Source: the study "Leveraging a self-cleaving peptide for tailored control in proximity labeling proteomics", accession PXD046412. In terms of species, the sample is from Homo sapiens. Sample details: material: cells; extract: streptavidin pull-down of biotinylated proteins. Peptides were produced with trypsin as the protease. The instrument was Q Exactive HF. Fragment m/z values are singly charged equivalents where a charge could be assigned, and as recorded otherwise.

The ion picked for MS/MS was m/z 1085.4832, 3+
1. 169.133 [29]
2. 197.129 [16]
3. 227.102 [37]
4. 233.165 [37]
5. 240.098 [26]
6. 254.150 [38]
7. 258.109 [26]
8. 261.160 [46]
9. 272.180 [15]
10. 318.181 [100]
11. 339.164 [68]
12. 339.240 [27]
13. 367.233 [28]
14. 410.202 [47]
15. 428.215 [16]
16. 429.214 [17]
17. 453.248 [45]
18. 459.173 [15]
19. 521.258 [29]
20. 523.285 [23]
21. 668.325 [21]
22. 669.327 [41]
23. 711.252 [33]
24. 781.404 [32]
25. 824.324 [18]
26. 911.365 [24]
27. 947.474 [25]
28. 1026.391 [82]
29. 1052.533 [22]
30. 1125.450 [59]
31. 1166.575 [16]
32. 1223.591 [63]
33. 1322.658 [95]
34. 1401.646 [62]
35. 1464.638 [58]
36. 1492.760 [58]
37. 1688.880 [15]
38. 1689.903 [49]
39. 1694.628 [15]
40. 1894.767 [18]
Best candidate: EQVALYVDLDDVAEDDPELVDSIC(+119.00)ENAR [40%]
Measured neutral mass: 3253.428 Da
Fragment matches: 240.098 = b2-H2O; 258.109 = b2; 339.164 = b3-H2O; 410.202 = b4-H2O; 428.215 = b4; 523.285 = b5-H2O; 711.252 = y5; 824.324 = y6; 911.365 = y7; 1026.391 = y8; 1125.450 = y9; 1464.638 = y12; 1894.767 = y16